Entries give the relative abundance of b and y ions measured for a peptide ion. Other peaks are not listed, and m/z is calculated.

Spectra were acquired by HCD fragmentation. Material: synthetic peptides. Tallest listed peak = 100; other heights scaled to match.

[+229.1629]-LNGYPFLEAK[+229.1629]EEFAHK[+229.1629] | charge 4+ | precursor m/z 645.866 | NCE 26
(635.361, 100%) [y12+++]
(677.382, 80%) [b4+]
(513.335, 60%) [y2+]
(773.935, 60%) [y9++]
(1034.561, 60%) [b14++]
(257.171, 40%) [y2++]
(366.224, 40%) [y4++]
(673.895, 40%) [y7++]
(709.414, 40%) [y8++]
(735.730, 40%) [b15+++]
(830.477, 40%) [y10++]
(921.503, 40%) [b6+]
(925.509, 40%) [b12++]
(952.538, 40%) [y12++]
(999.043, 40%) [b13++]
(292.690, 20%) [y3++]
(376.276, 20%) [y1+]
(430.745, 20%) [y5++]
(473.278, 20%) [y8+++]
(516.292, 20%) [y9+++]
(731.440, 20%) [y4+]
(774.435, 20%) [b5+]
(860.987, 20%) [b11++]
(904.011, 20%) [y11++]

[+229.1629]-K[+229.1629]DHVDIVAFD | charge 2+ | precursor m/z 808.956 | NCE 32
(527.308, 100%) [b5++]
(583.850, 40%) [b6++]
(633.385, 35%) [b7++]
(668.903, 25%) [b8++]
(702.455, 5%) [b2+]
(742.437, 3%) [b9++]
(281.113, 2%) [y2+]
(1053.609, 2%) [b5+]
(587.428, 1%) [b1+]

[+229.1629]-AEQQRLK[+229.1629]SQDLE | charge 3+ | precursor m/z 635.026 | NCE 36
(430.250, 100%) [b2+]
(558.308, 67%) [b3+]
(148.060, 33%) [y1+]
(301.207, 33%) [b1+]
(421.738, 33%) [b5++]

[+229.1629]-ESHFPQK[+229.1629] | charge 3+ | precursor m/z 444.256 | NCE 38
(583.304, 100%) [b3+]
(376.276, 91%) [y1+]
(601.387, 86%) [y3+]
(446.245, 72%) [b2+]
(301.197, 67%) [y3++]
(504.334, 65%) [y2+]
(292.156, 45%) [b3++]
(359.213, 23%) [b1+]
(730.372, 9%) [b4+]
(365.690, 3%) [b4++]
(748.456, 3%) [y4+]

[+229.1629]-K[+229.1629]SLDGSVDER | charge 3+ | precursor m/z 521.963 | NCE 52
(304.162, 100%) [y2+]
(175.119, 72%) [y1+]
(451.789, 25%) [b4++]
(662.310, 12%) [y6+]
(480.300, 8%) [b5++]
(337.734, 6%) [b2++]
(294.218, 3%) [b1++]
(394.276, 3%) [b3++]
(523.816, 3%) [b6++]
(419.188, 2%) [y3+]
(587.428, 1%) [b1+]
(777.337, 1%) [y7+]

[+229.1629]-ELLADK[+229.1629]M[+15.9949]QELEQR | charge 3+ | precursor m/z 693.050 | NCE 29
(303.178, 100%) [y2+]
(653.853, 67%) [y8++]
(771.445, 67%) [b5+]
(175.119, 33%) [y1+]
(887.987, 33%) [b11++]